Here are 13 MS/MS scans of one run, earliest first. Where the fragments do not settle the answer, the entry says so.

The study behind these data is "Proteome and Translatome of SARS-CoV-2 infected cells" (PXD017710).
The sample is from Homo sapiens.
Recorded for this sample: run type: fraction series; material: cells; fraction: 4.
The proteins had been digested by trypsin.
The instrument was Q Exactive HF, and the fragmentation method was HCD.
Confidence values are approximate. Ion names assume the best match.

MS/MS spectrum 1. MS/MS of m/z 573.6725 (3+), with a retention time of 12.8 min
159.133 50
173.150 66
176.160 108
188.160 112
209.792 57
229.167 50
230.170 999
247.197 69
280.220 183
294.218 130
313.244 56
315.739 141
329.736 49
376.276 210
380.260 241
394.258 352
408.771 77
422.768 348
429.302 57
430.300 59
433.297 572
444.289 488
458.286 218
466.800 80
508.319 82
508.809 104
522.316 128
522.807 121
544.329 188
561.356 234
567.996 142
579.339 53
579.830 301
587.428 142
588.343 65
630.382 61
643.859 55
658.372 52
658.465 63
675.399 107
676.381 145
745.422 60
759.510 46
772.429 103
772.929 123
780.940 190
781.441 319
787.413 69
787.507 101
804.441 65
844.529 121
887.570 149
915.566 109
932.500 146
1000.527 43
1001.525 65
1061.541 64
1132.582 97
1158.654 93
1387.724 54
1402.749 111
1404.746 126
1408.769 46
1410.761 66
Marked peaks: tag ion (230.17); b1 2+ (294.22); b2 2+ (329.74); y1 (376.28); b3 2+ (394.26); b4 2+ (422.77); y2 (433.30); b5 2+ (458.29); b6 2+ (522.32); y3-NH3 (544.33); y3 (561.36); parent-NH3 3+ (568.00); b7 2+ (579.83); b1 (587.43); b8 2+ (643.86); y4-H2O (658.37); b2 (658.47); y4 (676.38); a3 (759.51); y5-NH3 (787.41); b3 (787.51); y5 (804.44); b4 (844.53); a5 (887.57); b5 (915.57); y7 (932.50); y8 (1061.54); y9 (1132.58); b7 (1158.65)
Shortlist: {"(tmt)-K(tmt)AEGAQN(deam)QGK(tmt)": "90%", "(tmt)-K(tmt)AEGAQ(deam)NQGK(tmt)": "10%"}
Modifications: a TMT 6/10/11-plex tag on the N-terminus, a TMT 6/10/11-plex tag on K1, deamidation on N7 and a TMT 6/10/11-plex tag on K10
Error: +1.5 ppm
Explained intensity: 59%
Order not shown by the fragments: none

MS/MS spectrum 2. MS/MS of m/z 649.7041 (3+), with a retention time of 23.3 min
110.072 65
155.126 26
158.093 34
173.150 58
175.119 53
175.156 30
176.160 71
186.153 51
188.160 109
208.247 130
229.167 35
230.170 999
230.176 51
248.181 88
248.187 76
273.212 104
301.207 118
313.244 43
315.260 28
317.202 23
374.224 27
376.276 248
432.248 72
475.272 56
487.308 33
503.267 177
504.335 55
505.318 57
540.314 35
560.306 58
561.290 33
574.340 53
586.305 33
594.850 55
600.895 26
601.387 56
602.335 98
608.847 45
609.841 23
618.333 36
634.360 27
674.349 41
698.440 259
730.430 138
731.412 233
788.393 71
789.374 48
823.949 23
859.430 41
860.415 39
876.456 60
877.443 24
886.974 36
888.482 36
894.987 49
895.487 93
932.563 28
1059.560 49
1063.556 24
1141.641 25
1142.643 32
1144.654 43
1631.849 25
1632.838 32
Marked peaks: tag ion (230.17); a1 (273.21); b1 (301.21); y1 (376.28); b2 (432.25); y2-H2O (487.31); y2 (505.32); b3 (560.31); b7 2+ (608.85); y3 (634.36); b4 (674.35); y4 (731.41); b5 (788.39); y10 2+ (823.95); b6 (859.43)
Shortlist: {"(tmt)-AMQNNAK(tmt)PEQ(deam)K(tmt)": "95%"}
Modifications: a TMT 6/10/11-plex tag on the N-terminus, a TMT 6/10/11-plex tag on K7, deamidation on Q10 and a TMT 6/10/11-plex tag on K11
Error: +2.1 ppm
Explained intensity: 44%
Order not shown by the fragments: none

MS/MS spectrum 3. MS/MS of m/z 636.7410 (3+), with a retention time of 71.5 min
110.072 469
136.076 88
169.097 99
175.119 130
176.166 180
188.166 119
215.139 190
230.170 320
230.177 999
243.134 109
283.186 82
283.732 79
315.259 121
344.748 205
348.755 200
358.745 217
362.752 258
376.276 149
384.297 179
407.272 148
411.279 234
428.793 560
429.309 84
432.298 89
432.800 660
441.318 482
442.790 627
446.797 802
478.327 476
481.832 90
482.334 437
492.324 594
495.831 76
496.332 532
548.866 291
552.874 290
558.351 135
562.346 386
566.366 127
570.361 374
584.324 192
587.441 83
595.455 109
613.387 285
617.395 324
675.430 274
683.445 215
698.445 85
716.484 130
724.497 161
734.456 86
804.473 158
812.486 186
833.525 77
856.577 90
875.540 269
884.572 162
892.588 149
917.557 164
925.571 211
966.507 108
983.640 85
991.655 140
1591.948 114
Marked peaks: Imm-H (110.07); tag ion (230.17); b2 2+ (362.75); y1 (376.28); b4 2+ (446.80); b5 2+ (496.33); b6 2+ (552.87); y3 (562.35); b1 (587.44); b7 2+ (617.40); y4 (675.43); b2 (724.50); y5 (804.47); b4 (892.59); y6 (917.56); b5 (991.66)
Shortlist: {"(tmt)-K(tmt)HAPVLELEGK(tmt)": "75%", "(tmt)-K(tmt)HPAVLELEGK(tmt)": "10%"}

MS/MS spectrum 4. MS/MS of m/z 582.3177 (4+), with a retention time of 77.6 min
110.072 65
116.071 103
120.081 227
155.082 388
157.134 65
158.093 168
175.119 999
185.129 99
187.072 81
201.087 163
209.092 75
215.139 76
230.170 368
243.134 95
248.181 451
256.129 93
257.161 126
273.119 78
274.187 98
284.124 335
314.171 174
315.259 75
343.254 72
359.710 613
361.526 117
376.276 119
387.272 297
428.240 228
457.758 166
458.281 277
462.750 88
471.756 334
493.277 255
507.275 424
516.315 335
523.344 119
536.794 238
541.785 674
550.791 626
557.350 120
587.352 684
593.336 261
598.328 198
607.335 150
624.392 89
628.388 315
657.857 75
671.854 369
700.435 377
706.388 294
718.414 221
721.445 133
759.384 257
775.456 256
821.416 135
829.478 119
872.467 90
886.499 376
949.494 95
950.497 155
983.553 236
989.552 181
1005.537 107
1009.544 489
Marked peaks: Imm-F (120.08); tag ion (230.17); y1 (376.28); y2 (523.34); y3 (624.39); y4 (721.45); b6 (759.38); b7 (872.47)
Shortlist: {"(tmt)-GQESAGIVTSDGSSVPTFK(tmt) isolated at M+1": "70%"}

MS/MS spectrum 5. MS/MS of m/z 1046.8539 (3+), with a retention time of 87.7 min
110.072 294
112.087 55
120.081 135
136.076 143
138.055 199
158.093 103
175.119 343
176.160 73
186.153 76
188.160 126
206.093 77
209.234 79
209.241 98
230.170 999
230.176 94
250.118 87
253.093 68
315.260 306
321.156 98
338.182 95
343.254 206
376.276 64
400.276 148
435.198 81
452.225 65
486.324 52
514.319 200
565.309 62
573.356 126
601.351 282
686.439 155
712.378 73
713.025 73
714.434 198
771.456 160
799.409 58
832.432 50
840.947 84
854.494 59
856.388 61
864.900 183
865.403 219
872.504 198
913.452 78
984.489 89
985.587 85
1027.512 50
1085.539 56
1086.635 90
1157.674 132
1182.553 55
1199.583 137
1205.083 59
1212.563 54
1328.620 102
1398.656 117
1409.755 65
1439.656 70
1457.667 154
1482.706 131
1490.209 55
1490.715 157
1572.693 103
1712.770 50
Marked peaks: Imm-H (110.07); Imm-R-NH3 (112.09); Imm-F (120.08); Imm-Y (136.08); y1-NH3 (158.09); y1 (175.12); tag ion (230.17); internal HD (253.09); a1 (315.26); y2-NH3 (321.16); y2 (338.18); b1 (343.25); b2 (400.28); y3-NH3 (435.20); y3 (452.23); a3 (486.32); b3 (514.32); y4 (565.31); a4 (573.36); b4 (601.35); a5 (686.44); y5 (712.38); b5 (714.43); b6 (771.46); y6 (799.41); b14-NH3 2+ (832.43); b14 2+ (840.95); b7-H2O (854.49); y14-NH3 2+ (856.39); y14 2+ (864.90); y14 2+ isotope (865.40); b7 (872.50); y7 (913.45); y8 (984.49); b8 (985.59); y9 (1085.54); b9 (1086.64); b10 (1157.67); y10-NH3 (1182.55); y10 (1199.58); b21-NH3 2+ (1205.08); y21 2+ (1212.56); y11 (1328.62); b12 (1409.76); y12-H2O (1439.66); y12 (1457.67); y13 (1572.69)
Shortlist: {"(tmt)-LGNSIGTLTAHDRDEENTANSFLNYR isolated at M+1": "99%"}
Modifications: a TMT 6/10/11-plex tag on the N-terminus
Explained intensity: 81%
Order not shown by the fragments: H11-D12

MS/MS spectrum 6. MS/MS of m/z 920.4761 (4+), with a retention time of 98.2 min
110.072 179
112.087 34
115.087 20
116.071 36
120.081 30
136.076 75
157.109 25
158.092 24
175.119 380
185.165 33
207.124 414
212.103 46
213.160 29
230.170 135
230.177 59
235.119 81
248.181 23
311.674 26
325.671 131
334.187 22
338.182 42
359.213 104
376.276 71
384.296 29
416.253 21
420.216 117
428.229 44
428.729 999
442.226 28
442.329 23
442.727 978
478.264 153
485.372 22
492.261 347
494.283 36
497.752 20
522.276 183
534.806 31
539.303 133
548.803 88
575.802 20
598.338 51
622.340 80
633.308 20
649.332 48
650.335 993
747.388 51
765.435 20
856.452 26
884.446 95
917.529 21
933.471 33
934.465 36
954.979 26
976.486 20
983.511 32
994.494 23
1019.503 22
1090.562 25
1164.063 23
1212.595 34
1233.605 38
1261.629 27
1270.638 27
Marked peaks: Imm-H (110.07); Imm-R-NH3 (112.09); Imm-F (120.08); Imm-Y (136.08); y1-H2O (157.11); y1-NH3 (158.09); y1 (175.12); internal VI-CO (185.17); internal PH-CO (207.12); internal PN (212.10); internal VI (213.16); tag ion (230.17); internal PH (235.12); internal PHV (334.19); b1 (359.21); b5 2+ (442.73); b6 2+ (492.26); y3 (494.28); y7 2+ (497.75); b2 (522.28); b7 2+ (548.80); y8 2+ (575.80); b8 2+ (598.34); a3 (622.34); b3 (650.34); b4 (747.39); a5 (856.45); b5 (884.45); y15-NH3 2+ (954.98); y7-H2O (976.49); b6 (983.51); y7 (994.49); y21-NH3 2+ (1233.61)
Shortlist: {"(tmt)-EYQPHVIVSTTGPNPFTTLTDRELEEYRR isolated at M+1": "90%"}
Modifications: a TMT 6/10/11-plex tag on the N-terminus
Explained intensity: 67%
Order not shown by the fragments: S9-D21, E23-E26, Y27-R28

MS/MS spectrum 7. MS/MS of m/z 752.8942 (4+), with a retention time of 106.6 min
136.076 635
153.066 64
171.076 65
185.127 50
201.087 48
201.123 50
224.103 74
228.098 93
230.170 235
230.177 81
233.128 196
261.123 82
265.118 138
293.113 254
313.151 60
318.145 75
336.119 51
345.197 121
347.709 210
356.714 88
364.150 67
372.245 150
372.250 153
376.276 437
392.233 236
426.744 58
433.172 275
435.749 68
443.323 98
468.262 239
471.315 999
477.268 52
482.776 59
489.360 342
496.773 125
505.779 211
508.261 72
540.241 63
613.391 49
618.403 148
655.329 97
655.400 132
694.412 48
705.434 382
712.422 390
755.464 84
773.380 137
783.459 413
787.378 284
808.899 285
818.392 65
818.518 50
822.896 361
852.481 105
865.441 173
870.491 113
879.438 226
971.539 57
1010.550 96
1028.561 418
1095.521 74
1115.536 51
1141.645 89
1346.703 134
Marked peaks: Imm-Y (136.08); tag ion (230.17); internal PYG (318.15); internal YGD (336.12); b1 (345.20); y1 (376.28); internal PYGD (433.17); y2 (489.36); b2 (508.26); y3 (618.40); b3 (655.33); y4 (705.43); b11 2+ (787.38); b4 (818.39); y5 (818.52); b12 2+ (822.90); b13 2+ (879.44); b17 2+ (1095.52); b7-NH3 (1115.54)
Shortlist: {"(tmt)-DYFYASRPESQALPYGDISELK(tmt) isolated at M+1": "99%"}
Modifications: a TMT 6/10/11-plex tag on the N-terminus and a TMT 6/10/11-plex tag on K22
Explained intensity: 37%
Order not shown by the fragments: A5-Q11, P14-D17

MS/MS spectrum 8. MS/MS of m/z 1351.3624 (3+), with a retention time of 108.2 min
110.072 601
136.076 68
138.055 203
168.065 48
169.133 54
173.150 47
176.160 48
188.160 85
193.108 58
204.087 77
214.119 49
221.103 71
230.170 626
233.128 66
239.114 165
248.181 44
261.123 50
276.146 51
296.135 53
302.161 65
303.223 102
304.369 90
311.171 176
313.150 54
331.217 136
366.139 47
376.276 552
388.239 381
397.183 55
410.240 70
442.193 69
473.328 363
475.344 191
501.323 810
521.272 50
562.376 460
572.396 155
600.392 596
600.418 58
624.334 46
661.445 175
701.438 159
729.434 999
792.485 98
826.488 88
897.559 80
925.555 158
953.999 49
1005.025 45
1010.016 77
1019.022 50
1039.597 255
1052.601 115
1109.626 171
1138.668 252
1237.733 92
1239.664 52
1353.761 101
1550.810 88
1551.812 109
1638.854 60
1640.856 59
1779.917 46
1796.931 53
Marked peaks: Imm-H (110.07); Imm-Y (136.08); internal VN (214.12); internal TH-H2O (221.10); tag ion (230.17); internal PY-CO (233.13); internal TH (239.11); internal PY (261.12); internal GTH (296.14); a1 (303.22); internal PVN (311.17); internal PSQ (313.15); b1 (331.22); y1 (376.28); b2 (388.24); internal GTHT (397.18); internal PVNV (410.24); internal PSQE (442.19); a3 (473.33); y2 (475.34); b3 (501.32); y3 (562.38); a4 (572.40); b4 (600.39); internal PVNVVD (624.33); y4 (661.45); a5 (701.44); b5 (729.43); y5 (792.49); b6 (826.49); a7 (897.56); b7 (925.56); b8 (1039.60); y7 (1052.60); y8 (1109.63); b9 (1138.67); b10 (1237.73); y12 (1550.81); y12 isotope (1551.81); b14 (1638.85); b16 (1796.93)
Shortlist: {"(tmt)-TGLVEPVNVVDNGDGTHTVTYTPSQEGPYMVSVK(tmt) isolated at M+3": "99%"}
Modifications: a TMT 6/10/11-plex tag on the N-terminus and a TMT 6/10/11-plex tag on K34
Explained intensity: 86%
Order not shown by the fragments: D11-D14, G15-T16, H17-T22, P23-E26, P28-Y29

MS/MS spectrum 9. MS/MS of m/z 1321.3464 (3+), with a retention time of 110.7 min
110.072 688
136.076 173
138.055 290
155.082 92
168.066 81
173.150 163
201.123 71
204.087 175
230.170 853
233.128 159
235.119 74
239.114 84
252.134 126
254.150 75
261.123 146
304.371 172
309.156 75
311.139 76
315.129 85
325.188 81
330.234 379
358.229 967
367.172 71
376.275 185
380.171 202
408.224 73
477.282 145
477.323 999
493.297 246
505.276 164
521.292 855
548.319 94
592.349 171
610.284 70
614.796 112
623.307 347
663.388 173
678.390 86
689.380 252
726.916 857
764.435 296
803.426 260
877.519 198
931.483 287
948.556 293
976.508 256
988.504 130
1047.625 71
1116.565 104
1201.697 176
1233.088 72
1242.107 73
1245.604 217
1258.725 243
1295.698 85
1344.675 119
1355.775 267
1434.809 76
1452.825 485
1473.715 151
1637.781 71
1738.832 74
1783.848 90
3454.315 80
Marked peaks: Imm-H (110.07); Imm-Y (136.08); internal PG (155.08); tag ion (230.17); internal YP-CO (233.13); internal HP (235.12); internal TH (239.11); internal PPG (252.13); internal PGV (254.15); internal YP (261.12); internal PGPG (309.16); internal YF (311.14); internal GQE (315.13); internal PGVA (325.19); a1 (330.23); b1 (358.23); internal AGTH (367.17); y1 (376.28); internal PGPGV (408.22); y2 (477.32); a2 (493.30); internal PPGPGV (505.28); b2 (521.29); y3 (592.35); y4 (663.39); y12 2+ (678.39); b4 (689.38); y13 2+ (726.92); y5 (764.44); b5 (803.43); y6 (877.52); b6 (931.48); y7 (948.56); b7 (988.50); y8 (1047.63); b8 (1116.57); y10 (1201.70); b9 (1245.60); y11 (1258.73); b10 (1344.68); y12 (1355.78); y13-H2O (1434.81); y13 (1452.83); b11 (1473.72); b13 (1783.85)
Shortlist: {"(tmt)-QYPANQGQEVEYFVAGTHPYPPGPGVALTADTK(tmt) isolated at M+1": "99%"}
Modifications: a TMT 6/10/11-plex tag on the N-terminus and a TMT 6/10/11-plex tag on K33
Explained intensity: 82%
Order not shown by the fragments: P3-A4, Y12-F13, V14-Y20, P24-G25

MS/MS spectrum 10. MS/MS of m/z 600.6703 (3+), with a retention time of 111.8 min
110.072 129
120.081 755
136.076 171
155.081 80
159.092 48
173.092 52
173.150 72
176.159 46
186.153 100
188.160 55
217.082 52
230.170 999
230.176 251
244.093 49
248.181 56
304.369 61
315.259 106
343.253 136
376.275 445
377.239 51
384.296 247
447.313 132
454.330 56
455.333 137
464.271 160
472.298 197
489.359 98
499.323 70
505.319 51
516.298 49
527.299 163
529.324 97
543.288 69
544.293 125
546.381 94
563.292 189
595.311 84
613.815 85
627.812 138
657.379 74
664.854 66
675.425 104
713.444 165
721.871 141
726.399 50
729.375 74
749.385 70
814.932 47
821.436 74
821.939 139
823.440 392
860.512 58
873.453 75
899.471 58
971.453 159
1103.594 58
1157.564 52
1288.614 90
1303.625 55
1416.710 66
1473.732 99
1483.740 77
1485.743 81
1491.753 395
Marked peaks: Imm-F (120.08); tag ion (230.17); a1 (315.26); b1 (343.25); y1 (376.28); y2 (447.31); b2 (472.30); y3 (546.38); y9 2+ (664.85); y4 (675.43); b4 (713.44); y10 2+ (729.38); b5 (860.51)
Shortlist: {"(tmt)-LEQLFQDEVAK(tmt), carrying a sodium ion in place of a proton (+21.982 Da) at an undetermined site": "90%"}

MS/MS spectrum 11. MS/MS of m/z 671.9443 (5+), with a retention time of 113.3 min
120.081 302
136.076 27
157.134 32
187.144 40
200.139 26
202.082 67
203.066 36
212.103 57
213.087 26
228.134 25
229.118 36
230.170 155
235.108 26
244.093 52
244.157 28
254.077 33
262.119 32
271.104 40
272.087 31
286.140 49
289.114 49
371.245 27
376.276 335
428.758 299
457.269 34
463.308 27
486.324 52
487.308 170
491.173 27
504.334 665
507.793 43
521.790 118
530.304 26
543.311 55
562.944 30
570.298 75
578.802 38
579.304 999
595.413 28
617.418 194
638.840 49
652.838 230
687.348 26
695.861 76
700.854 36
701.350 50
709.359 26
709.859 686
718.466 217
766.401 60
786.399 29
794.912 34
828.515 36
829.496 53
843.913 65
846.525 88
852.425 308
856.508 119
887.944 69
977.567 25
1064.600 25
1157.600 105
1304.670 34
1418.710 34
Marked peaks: Imm-F (120.08); internal NL-CO (200.14); internal SN (202.08); internal DS (203.07); internal NL (228.13); internal LD (229.12); tag ion (230.17); internal GDA (244.09); y2-NH3 2+ (244.16); internal FN (262.12); internal SSN-H2O (271.10); internal LGD (286.14); internal SSN (289.11); b4 2+ (371.25); y1 (376.28); b5 2+ (428.76); b6 2+ (457.27); y2-H2O (486.32); y2-NH3 (487.31); y2 (504.33); b7 2+ (521.79); b8-H2O 2+ (570.30); b8 2+ (579.30); b3-NH3 (595.41); y3 (617.42); b9 2+ (652.84); b10-H2O 2+ (700.85); b10-NH3 2+ (701.35); b10 2+ (709.86); y4 (718.47); b11 2+ (766.40); b12-NH3 2+ (786.40); b12 2+ (794.91); y5-H2O (828.52); y5-NH3 (829.50); b13-NH3 2+ (843.91); y5 (846.53); b13 2+ (852.43); b5 (856.51); b14 2+ (887.94); y6 (977.57); y7 (1064.60); b8 (1157.60); b9 (1304.67); b10 (1418.71)
Shortlist: {"(tmt)-RLLEDGEDFNLGDALDSSNSMQTIQK(tmt) isolated at M+1": "98%"}
Modifications: a TMT 6/10/11-plex tag on the N-terminus and a TMT 6/10/11-plex tag on K26
Explained intensity: 90%
Order not shown by the fragments: R1-E4, L15-N19

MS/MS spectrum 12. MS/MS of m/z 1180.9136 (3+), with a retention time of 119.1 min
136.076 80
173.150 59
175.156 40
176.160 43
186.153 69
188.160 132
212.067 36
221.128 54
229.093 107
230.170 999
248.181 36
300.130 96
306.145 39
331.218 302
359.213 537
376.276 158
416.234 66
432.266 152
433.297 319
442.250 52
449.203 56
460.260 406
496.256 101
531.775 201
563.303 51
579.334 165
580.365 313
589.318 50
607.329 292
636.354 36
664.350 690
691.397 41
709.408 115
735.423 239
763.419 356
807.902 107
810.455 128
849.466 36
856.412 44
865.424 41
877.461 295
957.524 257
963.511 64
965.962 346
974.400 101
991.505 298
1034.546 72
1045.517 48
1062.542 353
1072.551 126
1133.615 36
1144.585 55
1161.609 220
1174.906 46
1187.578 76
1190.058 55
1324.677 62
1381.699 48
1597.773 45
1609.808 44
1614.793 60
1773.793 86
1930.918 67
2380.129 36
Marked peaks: Imm-Y (136.08); internal NN (229.09); tag ion (230.17); internal NNA (300.13); internal TFG (306.15); a1 (331.22); b1 (359.21); y1 (376.28); a2 (432.27); y2 (433.30); b2-H2O (442.25); internal YGID (449.20); b2 (460.26); a3 (579.33); y3 (580.37); b3-H2O (589.32); b3 (607.33); a4 (636.35); b4 (664.35); y4-H2O (691.40); y4 (709.41); a5 (735.42); b5 (763.42); y12 2+ (807.90); y5 (810.46); a6 (849.47); y13-NH3 2+ (856.41); b6 (877.46); y6 (957.52); a7 (963.51); y15 2+ (965.96); b7 (991.51); a8 (1034.55); b8-NH3 (1045.52); b8 (1062.54); y7 (1072.55); a9 (1133.62); b9-NH3 (1144.59); b9 (1161.61); parent-NH3 3+ (1174.91); y8 (1187.58); y19 2+ (1190.06); b10 (1324.68); b11 (1381.70); y12-NH3 (1597.77); b13 (1609.81); y12 (1614.79); y15 (1930.92)
Shortlist: {"(tmt)-ETFGVNNAVYGIDAMNPSSRDDFTEFGK(tmt) isolated at M+1": "99%"}
Modifications: a TMT 6/10/11-plex tag on the N-terminus and a TMT 6/10/11-plex tag on K28
Explained intensity: 88%
Order not shown by the fragments: I12-D13, A14-N16, P17-R20

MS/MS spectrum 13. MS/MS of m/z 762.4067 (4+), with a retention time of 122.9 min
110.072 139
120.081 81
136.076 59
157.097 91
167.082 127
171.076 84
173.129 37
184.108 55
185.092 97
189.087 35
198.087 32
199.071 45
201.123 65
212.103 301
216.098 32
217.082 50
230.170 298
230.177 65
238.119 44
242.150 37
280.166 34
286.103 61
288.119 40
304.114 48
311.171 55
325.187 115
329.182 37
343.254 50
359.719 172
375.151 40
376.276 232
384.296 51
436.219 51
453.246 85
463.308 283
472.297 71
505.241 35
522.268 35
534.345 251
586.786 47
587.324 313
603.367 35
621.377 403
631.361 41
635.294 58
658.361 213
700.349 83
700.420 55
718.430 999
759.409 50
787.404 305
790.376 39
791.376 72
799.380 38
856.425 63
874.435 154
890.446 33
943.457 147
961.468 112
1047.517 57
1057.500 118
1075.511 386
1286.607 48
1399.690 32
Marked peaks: internal PS-CO (157.10); internal PS-H2O (167.08); internal ST-H2O (171.08); internal SL-CO (173.13); internal NP-CO (184.11); internal PS (185.09); internal ST (189.09); internal QS-H2O (198.09); internal ES-H2O (199.07); internal SL (201.12); internal NP (212.10); internal QS (216.10); internal ES (217.08); tag ion (230.17); internal LQ (242.15); internal ESS-H2O (286.10); internal AES (288.12); internal ESS (304.11); internal LQS-H2O (311.17); internal PNL (325.19); internal LQS (329.18); b1 (343.25); y5 2+ (359.72); internal AESS (375.15); y1 (376.28); internal PNLQ (453.25); y2 (463.31); b2 (472.30); y3 (534.35); b3 (587.32); y4-H2O (603.37); y4 (621.38); b4 (658.36); y5-H2O (700.42); y5 (718.43); a5 (759.41); b5 (787.40); b6-H2O (856.43); b6 (874.44); b7-H2O (943.46); b7 (961.47); a8 (1047.52); b8-H2O (1057.50); b8 (1075.51); b10 (1286.61); b11 (1399.69)
Shortlist: {"(tmt)-LEDAESSNPNLQSLLSTDALPSASK(tmt) isolated at M+1": "99%"}
Modifications: a TMT 6/10/11-plex tag on the N-terminus and a TMT 6/10/11-plex tag on K25
Explained intensity: 86%
Order not shown by the fragments: P9-N10, Q12-L20